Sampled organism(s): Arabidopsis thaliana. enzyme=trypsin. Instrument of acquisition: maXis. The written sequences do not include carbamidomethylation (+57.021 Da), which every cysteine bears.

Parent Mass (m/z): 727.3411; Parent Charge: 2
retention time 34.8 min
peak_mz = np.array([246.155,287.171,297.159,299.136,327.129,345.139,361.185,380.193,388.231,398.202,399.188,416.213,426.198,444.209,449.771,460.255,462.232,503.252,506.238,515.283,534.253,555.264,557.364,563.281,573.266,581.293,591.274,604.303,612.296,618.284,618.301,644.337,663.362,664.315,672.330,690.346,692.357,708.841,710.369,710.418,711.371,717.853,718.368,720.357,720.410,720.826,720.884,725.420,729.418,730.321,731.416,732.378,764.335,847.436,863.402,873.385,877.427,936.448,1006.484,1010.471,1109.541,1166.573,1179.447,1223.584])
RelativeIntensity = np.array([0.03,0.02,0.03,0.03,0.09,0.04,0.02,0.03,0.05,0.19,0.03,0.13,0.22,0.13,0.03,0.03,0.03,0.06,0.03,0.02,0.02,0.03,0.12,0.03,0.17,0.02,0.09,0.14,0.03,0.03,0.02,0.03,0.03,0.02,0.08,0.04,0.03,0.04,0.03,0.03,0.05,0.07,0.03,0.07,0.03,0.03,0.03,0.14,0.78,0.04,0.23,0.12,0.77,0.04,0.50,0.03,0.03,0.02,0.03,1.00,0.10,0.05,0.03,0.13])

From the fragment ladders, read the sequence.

Precursor m/z 727.3411 at 2+ works out to 1452.668 Da neutral mass.

y-ion ladder, read starting at the C-terminus, from H2O plus a proton (19.018):
y2 246.155: +227.137 = a gap consistent with A + R, or L/I + N, or Q + V
y4 388.231: +142.076 = possibly A + A
y5 503.252: +115.021 = D
y6 604.303: +101.051 = T
y7 764.335: +160.032 = C(+57.02)
y8 863.402: +99.067 = V
y9 1010.471: +147.069 = F
y10 1109.541: +99.070 = V
y11 1166.573: +57.032 = G
y12 1223.584: +57.011 = G
Last y -> MH+ (whole peptide): 230.09 = a gap consistent with E + T, or M + V

Beginning at a proton (1.007), read the b ions from the N-terminus:
b? 345.139: +344.132 = a gap (residues unknown)
b? 444.209: +99.070 = V
b? 591.274: +147.065 = F
b? 690.346: +99.072 = V

That gives [gap 230.09]GGVFVCTD[gap 142.076][gap 227.137]; these steps do not settle the rest.

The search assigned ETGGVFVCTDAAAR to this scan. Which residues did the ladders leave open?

230.09: ET, 230.090 by calculation
142.076: AA, 142.074 by calculation
227.137: AR, 227.138 by calculation
The whole peptide comes to 1452.667 Da, against 1452.668 measured.

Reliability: 0.99
Labelled peaks: 246.155 -> y2, 327.129 -> b4-H2O, 345.139 -> b4, 361.185 -> int(GGVF), 388.231 -> y4, 416.213 -> a5, 426.198 -> b5-H2O, 444.209 -> b5, 503.252 -> y5, 563.281 -> a6, 573.266 -> b6-H2O, 591.274 -> b6, 604.303 -> y6, 612.296 -> y12(2+), 672.330 -> b7-H2O, 690.346 -> b7, 764.335 -> y7, 863.402 -> y8, 1010.471 -> y9, 1109.541 -> y10, 1166.573 -> y11, 1223.584 -> y12